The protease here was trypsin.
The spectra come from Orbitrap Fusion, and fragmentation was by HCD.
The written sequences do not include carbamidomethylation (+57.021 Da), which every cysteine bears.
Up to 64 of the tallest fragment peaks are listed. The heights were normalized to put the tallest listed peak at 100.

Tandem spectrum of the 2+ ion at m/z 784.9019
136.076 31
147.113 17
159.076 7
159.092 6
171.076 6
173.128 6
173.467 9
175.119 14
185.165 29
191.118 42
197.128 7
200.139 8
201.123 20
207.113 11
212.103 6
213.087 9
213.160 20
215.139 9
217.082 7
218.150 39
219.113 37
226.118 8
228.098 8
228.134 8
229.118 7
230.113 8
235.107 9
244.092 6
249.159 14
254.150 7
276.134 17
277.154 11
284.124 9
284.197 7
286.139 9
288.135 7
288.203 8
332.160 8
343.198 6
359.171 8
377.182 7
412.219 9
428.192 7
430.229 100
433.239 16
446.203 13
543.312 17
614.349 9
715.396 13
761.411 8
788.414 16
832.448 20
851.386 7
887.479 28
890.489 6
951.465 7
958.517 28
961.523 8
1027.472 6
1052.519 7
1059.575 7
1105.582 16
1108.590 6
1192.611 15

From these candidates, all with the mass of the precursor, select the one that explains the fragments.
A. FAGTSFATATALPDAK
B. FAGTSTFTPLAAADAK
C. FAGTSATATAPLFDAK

Answer: A
How many b and y ions does each candidate match? 13 for A, 7 for B and 8 for C.

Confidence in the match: 99%
Ion assignments:
147.113	y1
159.076	int GT
191.118	a2
200.139	y2-H2O
201.123	y2-NH3
207.113	int SF-CO
212.103	int AGT-H2O
213.087	int PD
218.150	y2
219.113	b2
230.113	int AGT
235.107	int SF
276.134	b3
284.124	int PDA
359.171	b4-H2O
377.182	b4
412.219	y4-H2O
430.229	y4
446.203	b5-H2O
543.312	y5
614.349	y6
715.396	y7
887.479	y9
958.517	y10
1105.582	y11
1192.611	y12